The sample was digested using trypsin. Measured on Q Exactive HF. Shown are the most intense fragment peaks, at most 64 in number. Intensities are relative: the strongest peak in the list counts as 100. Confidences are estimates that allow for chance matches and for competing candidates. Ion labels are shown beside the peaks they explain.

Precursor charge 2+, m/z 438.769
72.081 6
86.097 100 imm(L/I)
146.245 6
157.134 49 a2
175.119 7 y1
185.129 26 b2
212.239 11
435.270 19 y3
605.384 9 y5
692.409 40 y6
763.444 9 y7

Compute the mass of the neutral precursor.
Take the m/z, subtract 1.00728, multiply what remains by 2, and you get 875.523 Da.

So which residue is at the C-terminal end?
The residue is arginine (R).

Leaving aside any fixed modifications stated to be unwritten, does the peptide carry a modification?
No, there is none to report.

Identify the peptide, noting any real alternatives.
LASGLLFR
Estimated probability: 99%
Not ruled out: none close

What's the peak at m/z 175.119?
m/z 175.119 corresponds to y1, i.e. the last residue (R), charge 1+.